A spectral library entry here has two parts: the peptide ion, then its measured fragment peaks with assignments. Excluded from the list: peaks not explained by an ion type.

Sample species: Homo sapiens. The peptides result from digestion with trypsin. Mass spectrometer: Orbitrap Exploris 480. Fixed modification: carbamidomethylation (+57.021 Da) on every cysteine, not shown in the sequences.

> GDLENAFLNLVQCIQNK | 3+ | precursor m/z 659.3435
(790.387 100) y(6)
(889.459 43) y(7)
(662.328 41) y(5)
(773.363 39) y(6)-NH3
(129.103 29) y(1)-H2O
(120.081 22) imm. F
(974.459 21) b(9)
(261.157 21) y(2)
(1087.545 20) b(10)
(102.055 18) imm. E
(389.215 16) y(3)
(228.135 15) int. LN
(502.301 15) y(4)
(1116.587 15) y(9)
(101.071 14) imm. Q
(286.140 12) b(3)
(372.189 11) y(3)-NH3
(600.262 11) b(6)
(957.432 11) b(9)-NH3
(1002.542 10) y(8)
(1070.521 9) b(10)-NH3
(730.304 9) b(7)-NH3
(583.237 8) b(6)-NH3
(243.134 8) int. LE
(747.332 8) b(7)
(371.205 7) y(3)-H2O
(395.698 7) y(6)++
(333.157 7) int. NAF
(402.180 7) int. QCI
(843.394 7) b(8)-NH3
(200.140 6) int. LN-CO
(415.183 6) b(4)
(147.113 6) y(1)
(375.203 6) int. FLN
(1229.665 6) y(10)
(173.056 6) b(2)
(512.199 5) b(5)-NH3
(956.449 5) b(9)-H2O
(341.219 5) int. LNL
(445.238 5) y(7)++
(215.139 4) int. LE-CO
Probability: 0.99

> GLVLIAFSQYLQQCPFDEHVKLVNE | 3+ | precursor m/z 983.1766
(270.182 100) b(3)
(383.267 68) b(4)
(1226.594 56) y(20)++
(1191.074 34) y(19)++
(1117.547 33) y(18)++
(1326.676 28) y(11)
(1283.136 26) y(21)++
(171.114 24) b(2)
(496.352 23) b(5)
(602.358 22) y(5)
(567.390 22) b(6)
(143.118 21) a(2)
(1010.491 19) y(16)++ M+1
(120.081 16) imm. F
(1486.706 16) y(12)
(1065.541 14) y(9)-NH3
(1009.992 13) y(16)++
(928.460 13) y(15)++
(136.076 13) imm. Y
(1074.507 13) y(17)++ M+1
(1339.679 12) y(22)++
(967.521 12) y(8)
(1218.079 12) y(20)-NH3++
(262.104 10) y(2)
(863.405 10) y(14)-NH3++
(213.161 10) int. LV
(743.858 10) y(12)++
(101.071 10) imm. Q
(199.181 9) int. LI-CO
(871.921 9) y(14)++
(102.055 9) imm. E
(714.462 9) b(7)
(977.507 9) parent-NH3+++
(1074.014 9) y(17)++
(1182.570 9) y(19)-NH3++
(838.477 8) y(7)
(216.099 8) int. SQ
(663.842 8) y(11)++
(397.283 8) int. VLIA
(1614.754 8) y(13)
(539.394 7) a(6)
(110.072 7) imm. H
(227.176 7) int. LI
Probability: 0.99